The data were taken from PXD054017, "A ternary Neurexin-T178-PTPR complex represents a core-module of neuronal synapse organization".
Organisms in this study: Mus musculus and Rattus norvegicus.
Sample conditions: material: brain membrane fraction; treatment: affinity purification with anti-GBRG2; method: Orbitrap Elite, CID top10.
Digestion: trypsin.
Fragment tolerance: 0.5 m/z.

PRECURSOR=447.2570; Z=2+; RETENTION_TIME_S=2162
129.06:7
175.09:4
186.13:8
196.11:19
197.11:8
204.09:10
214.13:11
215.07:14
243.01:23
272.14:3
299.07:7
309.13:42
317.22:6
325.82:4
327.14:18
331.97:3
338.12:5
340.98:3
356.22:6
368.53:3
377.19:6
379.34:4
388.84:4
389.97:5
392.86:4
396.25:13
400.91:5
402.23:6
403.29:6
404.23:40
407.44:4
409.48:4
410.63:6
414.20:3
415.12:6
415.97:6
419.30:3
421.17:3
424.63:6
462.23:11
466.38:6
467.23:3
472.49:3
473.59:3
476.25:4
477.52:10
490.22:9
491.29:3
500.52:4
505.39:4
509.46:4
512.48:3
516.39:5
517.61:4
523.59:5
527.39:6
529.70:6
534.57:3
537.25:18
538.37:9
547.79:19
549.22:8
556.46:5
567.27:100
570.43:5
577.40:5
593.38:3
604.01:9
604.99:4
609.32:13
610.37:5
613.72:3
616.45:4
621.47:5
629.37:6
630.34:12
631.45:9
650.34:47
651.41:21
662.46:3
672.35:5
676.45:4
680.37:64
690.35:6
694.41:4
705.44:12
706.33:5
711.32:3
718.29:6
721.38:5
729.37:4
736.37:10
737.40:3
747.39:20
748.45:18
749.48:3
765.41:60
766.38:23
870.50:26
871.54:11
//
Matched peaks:
y5 567.27
y6 680.37
b3-H2O 309.13
y4 404.23
b7 747.39
b2-H2O 196.11
b3 327.14
b2 214.13
a4 462.23
y2 204.09
b4 490.22
a2 or y2-H2O 186.13
y1-H2O 129.06
b6 690.35
y3 317.22
b6-H2O 672.35
b7-H2O 729.37
b4 13C 491.29
Sequences that fit: {"[Formyl]-GKLYSLGK": "50%", "GK[Formyl]LYSLGK": "35%"}
Positional isomers that this scan does not fully resolve.